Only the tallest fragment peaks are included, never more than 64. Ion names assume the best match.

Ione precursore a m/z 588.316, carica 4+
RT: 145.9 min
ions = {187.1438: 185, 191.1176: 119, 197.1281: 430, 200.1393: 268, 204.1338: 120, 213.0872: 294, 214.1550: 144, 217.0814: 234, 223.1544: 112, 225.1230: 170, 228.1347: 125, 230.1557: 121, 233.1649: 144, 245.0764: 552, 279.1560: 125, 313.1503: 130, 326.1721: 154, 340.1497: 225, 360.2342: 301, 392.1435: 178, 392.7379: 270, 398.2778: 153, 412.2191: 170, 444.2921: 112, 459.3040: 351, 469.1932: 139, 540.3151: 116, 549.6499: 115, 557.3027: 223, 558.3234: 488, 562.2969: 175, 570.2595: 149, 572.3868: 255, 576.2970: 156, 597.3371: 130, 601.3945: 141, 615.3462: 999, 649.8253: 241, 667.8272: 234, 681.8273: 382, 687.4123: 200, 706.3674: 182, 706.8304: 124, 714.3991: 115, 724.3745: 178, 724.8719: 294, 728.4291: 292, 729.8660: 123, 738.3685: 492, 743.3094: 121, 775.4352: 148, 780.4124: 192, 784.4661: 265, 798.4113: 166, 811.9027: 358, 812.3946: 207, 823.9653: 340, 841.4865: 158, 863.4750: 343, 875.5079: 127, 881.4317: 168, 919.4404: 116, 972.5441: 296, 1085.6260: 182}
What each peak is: 459.3040 [y4], 823.9653 [y15^2], 360.2342 [y3], 972.5441 [y9], 724.8719 [b13-H2O^2 M+1], 392.7379 [y7^2], 784.4661 [y7], 572.3868 [y5], 340.1497 [b3-NH3], 687.4123 [y6], 1085.6260 [y10], 392.1435 [internal-DEF], 724.3745 [b13-H2O^2], 562.2969 [internal-PDIVH], 225.1230 [b2-NH3], 881.4317 [b16-NH3^2], 326.1721 [internal-PDI], 775.4352 [y14^2], 214.1550 [a2], 469.1932 [b4-NH3], 230.1557 [y4^2], 549.6499 [y15^3]
Sequence: QLDEFAPDIVHISTPDIVGRK
How sure: good, 90%
Also possible: none
Mods: none | Formula: C105H168N28O33 | Calculated monoisotopic mass: 2349.2329 Da | Share of listed intensity explained: 33% | Protein match: Glycosyl transferase (CT1882, Q8KBA7) | Residues: 78-98 | Organism: Chlorobaculum tepidum

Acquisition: Taxonomy: Chlorobaculum tepidum TLS. The sample: material: whole cell lysate; time: 40 hours post incubation. Peptides were produced with trypsin as the protease. Dissociation method: HCD.